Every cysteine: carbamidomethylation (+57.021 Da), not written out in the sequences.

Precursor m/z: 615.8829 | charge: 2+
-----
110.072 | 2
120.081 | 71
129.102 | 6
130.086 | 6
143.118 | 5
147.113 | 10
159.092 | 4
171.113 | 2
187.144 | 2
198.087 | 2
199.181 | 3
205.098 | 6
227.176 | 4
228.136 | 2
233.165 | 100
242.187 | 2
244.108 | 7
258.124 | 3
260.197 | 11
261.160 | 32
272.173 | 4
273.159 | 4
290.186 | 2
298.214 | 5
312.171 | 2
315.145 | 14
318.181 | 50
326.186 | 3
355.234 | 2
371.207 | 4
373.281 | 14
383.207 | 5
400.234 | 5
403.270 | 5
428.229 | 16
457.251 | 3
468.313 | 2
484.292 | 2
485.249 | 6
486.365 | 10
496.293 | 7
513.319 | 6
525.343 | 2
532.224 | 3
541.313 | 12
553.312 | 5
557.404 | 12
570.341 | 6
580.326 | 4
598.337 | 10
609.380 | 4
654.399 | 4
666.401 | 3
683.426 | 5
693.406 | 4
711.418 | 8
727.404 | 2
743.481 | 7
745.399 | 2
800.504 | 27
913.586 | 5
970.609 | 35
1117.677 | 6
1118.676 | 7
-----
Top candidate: IFGLGWAIILK (99%)
Molecular formula: C63H99N13O12 | Calculated monoisotopic mass: 1229.7536 Da | Intensity explained: 79% | Cleavages seen: 10 of 10 | Protein match: F-box only protein 15 (FBXO15, Q8NCQ5) | Species: Homo sapiens | Measured neutral mass: 1229.751 Da | Order taken from the database: none
Peak identities: y1+ 147.113, y2+ 260.197, y3+ 373.281, y4+ 486.365, y5+ 557.404, y6+ 743.481, y7+ 800.504, y8+ 913.586, y9+ 970.609, y10+ 1117.677, b2+ 261.160, b3+ 318.181, b7+ 745.399, y1-H2O+ 129.102, y1-NH3+ 130.086, y2-H2O+ 242.187, a2+ 233.165, a3+ 290.186, internal GL-CO 143.118, internal GL 171.113, internal II-CO 199.181, internal FG 205.098, internal II 227.176, internal GLG 228.136, internal GW 244.108, internal WA 258.124, internal AII 298.214, internal GWA 315.145, internal WAI 371.207, internal LGWA 428.229, internal WAII 484.292, immonium F 120.081, immonium W 159.092, y10+ iso1 1118.676

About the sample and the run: Source species: Homo sapiens. Peptides were produced with trypsin as the protease. The fragments were produced by HCD.